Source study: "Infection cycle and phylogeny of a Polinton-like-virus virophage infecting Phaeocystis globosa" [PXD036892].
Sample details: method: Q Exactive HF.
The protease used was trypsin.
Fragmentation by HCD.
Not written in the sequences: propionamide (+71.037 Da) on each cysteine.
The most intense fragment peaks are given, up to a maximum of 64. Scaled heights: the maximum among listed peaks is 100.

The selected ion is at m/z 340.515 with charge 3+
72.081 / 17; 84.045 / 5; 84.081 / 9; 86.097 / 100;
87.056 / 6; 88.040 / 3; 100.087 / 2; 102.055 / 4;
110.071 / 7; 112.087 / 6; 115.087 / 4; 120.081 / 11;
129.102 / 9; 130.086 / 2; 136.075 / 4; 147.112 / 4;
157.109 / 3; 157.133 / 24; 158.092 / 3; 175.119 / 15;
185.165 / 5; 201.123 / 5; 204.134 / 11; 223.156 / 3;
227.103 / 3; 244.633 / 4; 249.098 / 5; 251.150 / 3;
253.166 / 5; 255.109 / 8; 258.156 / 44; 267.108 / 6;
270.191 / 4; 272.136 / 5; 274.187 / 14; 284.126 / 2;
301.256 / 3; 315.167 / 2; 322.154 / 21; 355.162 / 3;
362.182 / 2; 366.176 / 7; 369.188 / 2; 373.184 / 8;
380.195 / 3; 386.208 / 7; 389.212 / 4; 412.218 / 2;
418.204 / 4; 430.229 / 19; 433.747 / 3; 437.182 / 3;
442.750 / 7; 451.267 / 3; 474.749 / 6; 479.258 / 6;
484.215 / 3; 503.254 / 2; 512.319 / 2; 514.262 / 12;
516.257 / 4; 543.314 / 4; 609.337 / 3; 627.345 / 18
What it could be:
#1 ALRLEDM[Oxidation]R | 0.99
Modifications: oxidation on M7; Formula: C41H74N14O14S; Explained intensity: 52%; Backbone bonds with an ion: 5 of 7; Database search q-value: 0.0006
Explained peaks:
86.097 imm. L/I
258.156 y2-CH4SO
157.133 a2
322.154 y2
175.119 y1
514.262 internal RLED
373.184 y3-CH4SO
386.208 y6-CH4SO(2+)
442.750 y7-CH4SO(2+)
112.087 imm. R-NH3
474.749 y7(2+)
84.045 imm. E-H2O
102.055 imm. E
418.204 y6(2+)
158.092 y1-NH3
88.040 imm. D
437.182 y3
157.109 y1-H2O
512.319 internal LRLE